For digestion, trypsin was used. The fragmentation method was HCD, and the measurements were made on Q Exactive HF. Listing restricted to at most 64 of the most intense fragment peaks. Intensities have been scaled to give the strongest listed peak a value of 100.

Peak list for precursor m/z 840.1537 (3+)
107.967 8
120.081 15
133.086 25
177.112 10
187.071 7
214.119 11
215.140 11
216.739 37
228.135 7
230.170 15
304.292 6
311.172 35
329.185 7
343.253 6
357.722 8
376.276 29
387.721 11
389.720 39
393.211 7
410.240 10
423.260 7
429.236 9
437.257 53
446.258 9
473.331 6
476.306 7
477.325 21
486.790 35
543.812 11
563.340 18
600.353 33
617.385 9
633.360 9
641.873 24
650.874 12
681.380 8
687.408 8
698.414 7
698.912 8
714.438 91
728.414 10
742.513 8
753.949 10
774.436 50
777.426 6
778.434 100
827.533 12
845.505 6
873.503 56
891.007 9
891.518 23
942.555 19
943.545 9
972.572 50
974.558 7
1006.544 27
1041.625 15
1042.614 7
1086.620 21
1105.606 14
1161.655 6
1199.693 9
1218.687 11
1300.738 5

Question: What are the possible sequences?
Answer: (+229.16)-VFSPNVVNLTLVDLPGM(+15.99)TK(+229.16) (confident)

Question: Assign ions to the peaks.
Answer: y1 +K(+229.16) at 376.276, y2 +T at 477.325, y4 +GM(+15.99) at 681.380, y5 +P at 778.434, y5 2+ at 389.720, y6 +L at 891.518, y6 2+ at 446.258, y7 +D at 1006.544, y8 +V at 1105.606, y9 +L at 1218.687, b2 +(+229.16)-VF at 476.306, b3 +S at 563.340, b5 +PN at 774.436, b6 +V at 873.503, b7 +V at 972.572, b8 +N at 1086.620, b9 +L at 1199.693, b10 +T at 1300.738, y4-CH4SO at 617.385, y5-CH4SO at 714.438, y5-CH4SO 2+ at 357.722, y6-H2O 2+ at 437.257, a6 at 845.505, NV internal at 214.119, LT internal at 215.140, NL internal at 228.135, PNV internal at 311.172, NLT internal at 329.185, PNVV internal at 410.240, TLVD internal at 429.236, imm F at 120.081, tag ion at 230.170

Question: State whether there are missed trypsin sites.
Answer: None were missed.

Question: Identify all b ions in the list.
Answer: b2, b3, b5, b6, b7, b8, b9 and b10.

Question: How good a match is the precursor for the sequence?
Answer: theoretical_mz=840.1500; error=+4.4 ppm.

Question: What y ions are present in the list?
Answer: y1, y2, y4, y5, y6, y7, y8 and y9.